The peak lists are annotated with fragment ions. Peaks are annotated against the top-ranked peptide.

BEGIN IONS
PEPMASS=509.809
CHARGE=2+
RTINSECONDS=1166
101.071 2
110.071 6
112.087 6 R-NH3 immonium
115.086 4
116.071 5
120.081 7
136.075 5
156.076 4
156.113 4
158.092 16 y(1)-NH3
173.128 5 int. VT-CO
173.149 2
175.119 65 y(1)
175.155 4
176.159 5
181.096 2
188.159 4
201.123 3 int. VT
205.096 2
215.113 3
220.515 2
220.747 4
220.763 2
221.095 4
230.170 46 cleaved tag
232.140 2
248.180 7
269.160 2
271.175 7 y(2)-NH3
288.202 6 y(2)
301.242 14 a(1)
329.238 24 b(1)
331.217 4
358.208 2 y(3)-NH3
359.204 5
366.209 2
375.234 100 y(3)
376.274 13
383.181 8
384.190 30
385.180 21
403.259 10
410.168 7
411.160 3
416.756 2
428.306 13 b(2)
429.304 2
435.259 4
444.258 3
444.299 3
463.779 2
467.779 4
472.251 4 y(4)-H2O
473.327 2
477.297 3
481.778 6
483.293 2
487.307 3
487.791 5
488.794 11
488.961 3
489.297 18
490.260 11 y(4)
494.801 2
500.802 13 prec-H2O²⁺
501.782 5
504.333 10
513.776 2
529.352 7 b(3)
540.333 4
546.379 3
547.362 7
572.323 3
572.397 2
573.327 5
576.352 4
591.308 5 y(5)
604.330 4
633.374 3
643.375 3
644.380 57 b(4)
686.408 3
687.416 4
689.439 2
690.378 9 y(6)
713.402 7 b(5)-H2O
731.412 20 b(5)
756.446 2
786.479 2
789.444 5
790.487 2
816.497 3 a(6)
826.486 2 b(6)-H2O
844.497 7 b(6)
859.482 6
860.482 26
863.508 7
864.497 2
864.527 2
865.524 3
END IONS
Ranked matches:
1) [+229.1629]-VVTDSIR | confident
Bonds covered: 6 of 6
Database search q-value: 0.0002
Measured neutral mass: 1017.603 Da
Order not fixed by the main ion series: none

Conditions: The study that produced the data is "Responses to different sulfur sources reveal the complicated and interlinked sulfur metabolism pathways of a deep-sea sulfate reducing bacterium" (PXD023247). Organism: Oceanidesulfovibrio marinus. Protease: trypsin. Recorded with HCD fragmentation (instrument: Q Exactive Plus).